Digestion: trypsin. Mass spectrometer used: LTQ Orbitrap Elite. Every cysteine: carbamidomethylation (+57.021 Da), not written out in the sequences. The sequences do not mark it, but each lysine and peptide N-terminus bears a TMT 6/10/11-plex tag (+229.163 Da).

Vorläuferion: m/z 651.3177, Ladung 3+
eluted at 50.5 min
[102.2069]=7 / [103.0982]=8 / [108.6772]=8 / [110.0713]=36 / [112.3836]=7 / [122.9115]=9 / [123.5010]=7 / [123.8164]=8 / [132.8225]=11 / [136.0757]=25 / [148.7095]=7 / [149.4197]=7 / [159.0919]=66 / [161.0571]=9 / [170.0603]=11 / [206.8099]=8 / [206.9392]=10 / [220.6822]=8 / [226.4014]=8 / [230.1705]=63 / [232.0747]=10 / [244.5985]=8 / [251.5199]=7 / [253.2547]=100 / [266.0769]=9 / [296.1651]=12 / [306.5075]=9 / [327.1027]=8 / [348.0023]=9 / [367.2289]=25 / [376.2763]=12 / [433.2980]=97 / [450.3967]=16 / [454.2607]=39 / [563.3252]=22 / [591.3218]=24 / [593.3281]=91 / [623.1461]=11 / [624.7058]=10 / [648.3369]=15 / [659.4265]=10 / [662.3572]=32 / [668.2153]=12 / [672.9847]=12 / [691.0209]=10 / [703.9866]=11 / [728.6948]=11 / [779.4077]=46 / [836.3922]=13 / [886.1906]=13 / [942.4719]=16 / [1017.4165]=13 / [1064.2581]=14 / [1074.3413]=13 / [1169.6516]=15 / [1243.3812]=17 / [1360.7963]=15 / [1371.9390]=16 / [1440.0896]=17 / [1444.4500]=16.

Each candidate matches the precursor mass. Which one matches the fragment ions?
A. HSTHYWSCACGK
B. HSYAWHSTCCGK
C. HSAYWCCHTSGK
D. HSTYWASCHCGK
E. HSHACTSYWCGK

E
b and y ions matched: 5 for A, 5 for B, 4 for C, 5 for D and 10 for E.

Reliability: 99%
Peak assignments:
ion	m/z
y_1	376.2763
y_2	433.2980
y_3	593.3281
y_4	779.4077
y_5	942.4719
b_1	367.2289
b_2	454.2607
b_3	591.3218
b_3(2+)	296.1651
b_4	662.3572
a_3	563.3252
AC internal	232.0747
immonium H	110.0713
immonium Y	136.0757
immonium W	159.0919
whole tag	230.1705